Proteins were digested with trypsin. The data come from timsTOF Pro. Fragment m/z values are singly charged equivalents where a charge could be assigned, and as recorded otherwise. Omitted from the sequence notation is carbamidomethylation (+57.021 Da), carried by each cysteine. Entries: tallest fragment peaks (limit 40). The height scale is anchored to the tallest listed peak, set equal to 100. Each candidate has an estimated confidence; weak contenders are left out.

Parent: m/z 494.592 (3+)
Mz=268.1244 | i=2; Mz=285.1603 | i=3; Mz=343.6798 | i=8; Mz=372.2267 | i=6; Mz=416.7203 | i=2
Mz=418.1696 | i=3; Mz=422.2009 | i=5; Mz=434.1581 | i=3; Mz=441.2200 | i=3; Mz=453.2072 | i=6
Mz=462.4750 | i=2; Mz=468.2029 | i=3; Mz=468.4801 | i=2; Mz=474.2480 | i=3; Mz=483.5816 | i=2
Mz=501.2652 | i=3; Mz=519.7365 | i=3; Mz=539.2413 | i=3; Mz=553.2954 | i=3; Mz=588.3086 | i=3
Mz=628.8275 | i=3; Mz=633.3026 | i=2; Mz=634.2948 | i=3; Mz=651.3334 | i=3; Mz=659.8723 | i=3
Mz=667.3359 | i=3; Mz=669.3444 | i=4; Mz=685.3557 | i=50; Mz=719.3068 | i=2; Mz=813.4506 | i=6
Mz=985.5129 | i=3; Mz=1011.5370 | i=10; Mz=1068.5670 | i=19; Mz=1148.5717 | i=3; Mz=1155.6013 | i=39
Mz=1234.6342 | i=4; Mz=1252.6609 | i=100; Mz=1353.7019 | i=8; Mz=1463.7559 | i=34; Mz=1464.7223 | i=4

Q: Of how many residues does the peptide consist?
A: The peptide is 15 residues long.

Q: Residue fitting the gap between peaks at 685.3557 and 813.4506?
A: Measured gap 128.0949 versus residue mass 128.0950: a match to lysine (K).

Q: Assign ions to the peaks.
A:
m/z 372.2267: y4
m/z 501.2652: y5
m/z 588.3086: y6
m/z 685.3557: y7
m/z 813.4506: y8
m/z 1011.5370: y10
m/z 1068.5670: y11
m/z 1155.6013: y12
m/z 1252.6609: y13
m/z 1353.7019: y14
m/z 667.3359: y7-H2O
m/z 1234.6342: y13-H2O
m/z 453.2072: b5-H2O

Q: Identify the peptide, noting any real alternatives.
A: QTPSGPTKPSEGPAK, probability 99%

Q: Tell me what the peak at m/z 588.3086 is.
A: The ion observed at m/z 588.3086 is y6. It represents the last 6 residues (SEGPAK), charge 1+.

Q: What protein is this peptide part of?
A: Leiomodin-1 (LMOD1, P29536), residues 294 to 308.

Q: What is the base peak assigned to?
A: The identity of the m/z 1252.6609 peak is y13: the last 13 residues (PSGPTKPSEGPAK), charge 1+.